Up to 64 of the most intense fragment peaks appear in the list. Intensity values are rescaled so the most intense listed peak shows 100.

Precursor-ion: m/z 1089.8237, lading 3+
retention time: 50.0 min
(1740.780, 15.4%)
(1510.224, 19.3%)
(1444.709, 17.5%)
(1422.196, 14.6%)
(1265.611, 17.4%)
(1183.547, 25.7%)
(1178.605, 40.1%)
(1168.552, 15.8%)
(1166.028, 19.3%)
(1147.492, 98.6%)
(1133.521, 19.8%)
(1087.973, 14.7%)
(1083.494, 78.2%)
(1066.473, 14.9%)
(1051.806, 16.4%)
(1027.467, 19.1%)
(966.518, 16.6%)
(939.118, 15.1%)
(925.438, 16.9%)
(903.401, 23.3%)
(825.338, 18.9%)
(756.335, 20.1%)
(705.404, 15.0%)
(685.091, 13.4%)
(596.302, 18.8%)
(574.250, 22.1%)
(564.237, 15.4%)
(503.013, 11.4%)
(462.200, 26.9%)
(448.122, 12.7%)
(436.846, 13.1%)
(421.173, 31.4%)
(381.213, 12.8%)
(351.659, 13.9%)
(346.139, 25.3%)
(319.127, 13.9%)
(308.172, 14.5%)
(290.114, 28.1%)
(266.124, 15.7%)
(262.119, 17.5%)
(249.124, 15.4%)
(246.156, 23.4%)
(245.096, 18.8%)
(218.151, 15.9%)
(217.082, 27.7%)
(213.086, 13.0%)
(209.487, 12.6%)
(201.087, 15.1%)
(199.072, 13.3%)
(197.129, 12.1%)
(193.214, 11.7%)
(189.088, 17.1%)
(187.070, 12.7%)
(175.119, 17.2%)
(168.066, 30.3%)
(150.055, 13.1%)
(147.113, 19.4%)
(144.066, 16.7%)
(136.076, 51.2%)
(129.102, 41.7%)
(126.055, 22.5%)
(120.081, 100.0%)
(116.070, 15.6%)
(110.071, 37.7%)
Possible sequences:
1. ETFGENFIGVGIHQFNQSDPM[+15.9949]FC[+57.0215]TNYAK (0.90)
PTMs: oxidation on M21 and carbamidomethylation on C23
Theoretical neutral mass: 3266.4437 Da
Bonds covered: 9 of 27
Source protein: Hemin-binding protein (CUB97_01420, A0A2M8M762)
Location: 373-400
Taxon: Prevotella intermedia
Neutral mass: 3266.449 Da
Order taken from the database: E1-E5, N6-F7, I8-D19, P20-M21, T24-N25
Labelled peaks: 120.08 [immonium F] | 1147.49 [y9] | 1083.49 [y9-CH4SO] | 136.08 [immonium Y] | 129.10 [y1-H2O] | 110.07 [immonium H] | 903.40 [y7] | 574.25 [y9++] | 756.34 [y6] | 1133.52 [b11-H2O] | 147.11 [y1] | 825.34 [b7] | 596.30 [y5] | 218.15 [y2] | 564.24 [b5] | 308.17 [internal GIH] | 213.09 [b2-H2O] | 381.21 [y3]

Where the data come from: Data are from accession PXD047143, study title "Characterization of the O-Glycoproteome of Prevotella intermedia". The sample comes from Prevotella intermedia ATCC 25611 = DSM 20706. Sample conditions: strain: ATCC 25611. Cleavage enzyme: trypsin. Note that the instrument was Orbitrap Fusion Lumos.